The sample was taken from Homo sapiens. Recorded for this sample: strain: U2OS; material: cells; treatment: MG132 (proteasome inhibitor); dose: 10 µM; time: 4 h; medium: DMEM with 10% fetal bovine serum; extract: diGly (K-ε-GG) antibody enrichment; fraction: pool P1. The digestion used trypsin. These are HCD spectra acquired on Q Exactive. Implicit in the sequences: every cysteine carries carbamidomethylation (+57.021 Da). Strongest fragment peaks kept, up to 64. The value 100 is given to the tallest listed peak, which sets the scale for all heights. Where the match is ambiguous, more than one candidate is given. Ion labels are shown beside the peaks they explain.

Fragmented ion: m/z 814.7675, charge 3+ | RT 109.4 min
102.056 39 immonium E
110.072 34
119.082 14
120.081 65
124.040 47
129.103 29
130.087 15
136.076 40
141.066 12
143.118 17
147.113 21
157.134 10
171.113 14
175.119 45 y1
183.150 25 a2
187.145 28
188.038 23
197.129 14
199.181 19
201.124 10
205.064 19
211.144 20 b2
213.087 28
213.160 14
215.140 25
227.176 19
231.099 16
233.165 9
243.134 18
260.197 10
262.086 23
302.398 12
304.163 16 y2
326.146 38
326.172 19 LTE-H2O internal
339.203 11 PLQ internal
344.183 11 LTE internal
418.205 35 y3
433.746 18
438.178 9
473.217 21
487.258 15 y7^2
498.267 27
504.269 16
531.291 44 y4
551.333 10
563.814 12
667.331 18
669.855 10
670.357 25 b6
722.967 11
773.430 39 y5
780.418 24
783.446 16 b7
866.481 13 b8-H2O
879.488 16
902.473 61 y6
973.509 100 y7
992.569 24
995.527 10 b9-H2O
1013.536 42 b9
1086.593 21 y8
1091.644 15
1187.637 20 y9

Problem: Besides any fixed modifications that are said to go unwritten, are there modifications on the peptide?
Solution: Yes. To report: oxidation on M5 and a diglycine remnant of ubiquitin on K16.

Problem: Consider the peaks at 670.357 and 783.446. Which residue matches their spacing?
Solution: A gap of 113.089 fits leucine or isoleucine (L/I), residue mass 113.084.

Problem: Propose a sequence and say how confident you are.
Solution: LPLQM(ox)ALTELETLAEK(gg)LNER (99%)
Likely also present: GM(ox)GGAFVLVLYDEIK [z=2] - y1 (147.11); b2 (205.06); y2 (260.20); b3 (262.09); y4 (504.27); y5 (667.33); y6 (780.42); y7 (879.49); y8 (992.57); y9 (1091.64)